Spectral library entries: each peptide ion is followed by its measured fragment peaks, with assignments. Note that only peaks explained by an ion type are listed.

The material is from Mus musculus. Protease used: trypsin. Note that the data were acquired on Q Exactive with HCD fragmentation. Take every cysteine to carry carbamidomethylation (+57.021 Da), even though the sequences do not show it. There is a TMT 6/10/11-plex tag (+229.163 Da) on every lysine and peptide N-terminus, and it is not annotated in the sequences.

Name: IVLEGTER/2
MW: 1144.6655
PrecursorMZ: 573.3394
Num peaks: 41
102.055 196 imm E
112.087 129 imm R-17
141.066 36 int(GT-18)
157.108 26 y1-18
158.092 162 y1-17
159.076 29 int(GT)
175.119 845 y1
185.165 43 int(VL-28)
203.102 25 int(TE-28)
213.087 24 int(TE-18)
213.159 54 int(VL)
215.139 25 int(LE-28)
230.170 999 whole tag
231.097 50 int(TE)
243.134 34 int(LE)
270.108 59 int(EGT-18)
287.135 90 y2-17
288.119 19 int(EGT)
304.161 41 y2
315.259 306 a1
343.254 416 b1
388.182 31 y3-17
414.327 52 a2
442.322 380 b2
445.203 49 y4-17
462.230 376 y4
527.411 36 a3
555.406 293 b3
564.333 40 parent-18^2
591.271 54 y5
656.453 42 a4
684.448 266 b4
687.329 21 y6-17
704.355 129 y6
741.469 162 b5
803.424 310 y7
814.524 65 a6
824.506 62 b6-18
842.517 93 b6
943.559 21 a7
971.556 55 b7
Confidence: 99%

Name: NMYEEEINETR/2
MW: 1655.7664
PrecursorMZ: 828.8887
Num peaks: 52
102.055 249 imm E
112.087 126 imm R-17
136.075 85 imm Y
157.108 45 y1-18
158.092 293 y1-17
175.119 837 y1
226.082 39 int(NE-18)
228.134 61 int(IN)
230.170 899 whole tag
231.097 32 int(ET)
241.082 59 int(EE-18)
244.092 114 int(NE)
258.155 39 y2-18
259.092 103 int(EE)
259.140 198 y2-17
276.166 999 y2
293.113 51 int(YE)
316.218 209 a1
344.212 625 b1
387.198 33 y3-18
388.135 35 int(EEE)
405.209 82 y3
447.258 259 a2
475.253 394 b2
502.224 130 y4-17
519.251 103 y4
551.198 33 int(YEEE)
610.322 90 a3
632.335 242 y5
638.316 313 b3
739.363 104 a4
743.368 32 y6-18
761.377 185 y6
767.359 437 b4
819.882 61 parent-18^2
820.375 139 parent-17^2
868.402 76 a5
890.420 220 y7
896.401 471 b5
997.447 159 a6
1001.450 32 y8-18
1007.430 37 b6-18
1008.414 48 b6-17
1019.462 150 y8
1025.443 788 b6
1110.530 53 a7
1138.526 182 b7
1182.526 254 y9
1252.570 122 b8
1313.566 215 y10
1353.615 33 a9
1381.614 92 b9
Confidence: 99%